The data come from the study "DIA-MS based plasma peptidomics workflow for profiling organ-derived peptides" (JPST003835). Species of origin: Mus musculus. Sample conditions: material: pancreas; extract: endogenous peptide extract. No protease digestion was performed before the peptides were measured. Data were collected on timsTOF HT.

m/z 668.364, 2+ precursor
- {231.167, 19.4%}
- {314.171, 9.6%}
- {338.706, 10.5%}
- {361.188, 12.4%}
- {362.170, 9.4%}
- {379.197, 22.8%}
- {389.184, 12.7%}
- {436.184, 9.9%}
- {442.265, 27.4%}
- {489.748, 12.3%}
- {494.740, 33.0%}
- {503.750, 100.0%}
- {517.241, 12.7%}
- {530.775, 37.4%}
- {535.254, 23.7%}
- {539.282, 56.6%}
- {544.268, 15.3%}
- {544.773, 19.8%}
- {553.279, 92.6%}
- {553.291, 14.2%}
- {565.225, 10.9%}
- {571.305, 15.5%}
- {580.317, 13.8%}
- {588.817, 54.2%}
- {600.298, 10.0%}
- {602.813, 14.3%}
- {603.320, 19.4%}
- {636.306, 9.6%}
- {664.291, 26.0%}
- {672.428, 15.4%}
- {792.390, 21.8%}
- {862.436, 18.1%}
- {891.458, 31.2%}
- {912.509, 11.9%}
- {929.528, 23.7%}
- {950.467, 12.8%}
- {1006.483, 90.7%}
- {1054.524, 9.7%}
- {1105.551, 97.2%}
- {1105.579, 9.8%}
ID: VGSYQEKVDVVL - 0.99
Modifications: none
Calculated monoisotopic mass: 1334.7082 Da
Matched intensity: 68%
Backbone bonds with an ion: 8 of 11
Source protein: Scavenger receptor cysteine-rich domain-containing protein DMBT1 (Dmbt1, Q60997)
Organism: Mus musculus
Measured neutral mass: 1334.713 Da
Order not fixed by the main ion series: V1-Y4
Peaks accounted for: 231.167 -> y2; 314.171 -> internal VDV; 389.184 -> b4-H2O; 436.184 -> internal GSYQ; 442.265 -> internal KVDV; 494.740 -> b9-H2O^2; 503.750 -> b9^2; 517.241 -> b5-H2O; 535.254 -> b5; 544.268 -> b10-H2O^2; 544.773 -> b10-H2O^2 13C; 553.279 -> b10^2; 602.813 -> b11^2; 603.320 -> b11^2 13C; 664.291 -> b6; 672.428 -> y6; 792.390 -> b7; 891.458 -> b8; 912.509 -> y8-NH3; 929.528 -> y8; 1006.483 -> b9; 1105.551 -> b10